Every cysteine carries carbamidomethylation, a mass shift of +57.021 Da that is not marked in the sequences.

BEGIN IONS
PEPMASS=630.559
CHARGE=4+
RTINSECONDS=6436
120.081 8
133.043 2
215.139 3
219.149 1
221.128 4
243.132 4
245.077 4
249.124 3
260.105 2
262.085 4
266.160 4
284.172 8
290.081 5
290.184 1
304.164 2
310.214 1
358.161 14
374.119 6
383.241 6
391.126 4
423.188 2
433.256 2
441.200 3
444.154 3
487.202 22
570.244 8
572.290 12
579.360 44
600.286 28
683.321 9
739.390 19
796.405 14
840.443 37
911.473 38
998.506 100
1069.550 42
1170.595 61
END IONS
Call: IEDELITFVCETASATCPVVHK
How sure: 99%
Other possibilities: none found
Modifications: only the fixed ones
Formula: C109H175N27O37S2
Backbone bonds with an ion: 13 of 21
Order not fixed by the main ion series: I1-E2, I6-E11, P18-V19, H21-K22
Peak labels:
y2: 284.172
y3: 383.241
y5: 579.360
y5^2: 290.184
y6: 739.390
y7: 840.443
y8: 911.473
y9: 998.506
y10: 1069.550
y11: 1170.595
b2: 243.132
b3: 358.161
b4: 487.202
b5: 600.286
y2-H2O: 266.160
b7-H2O: 796.405
a2: 215.139
a5: 572.290
internal-TF-CO: 221.128
internal-ED: 245.077
internal-TF: 249.124
internal-VC: 260.105
internal-TC: 262.085
internal-CE: 290.081
internal-EDE: 374.119
internal-CET: 391.126
internal-PVVH: 433.256
imm(F): 120.081
imm(C(cam)): 133.043

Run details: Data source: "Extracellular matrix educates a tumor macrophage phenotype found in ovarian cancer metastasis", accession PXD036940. The sample analysed here came from Homo sapiens. The sample: clinical group: ovarian cancer metastasis; extract: ECM enrichment, urea solubilization, trypsin digest. The protease used was trypsin. What were the spectra measured on? Q Exactive.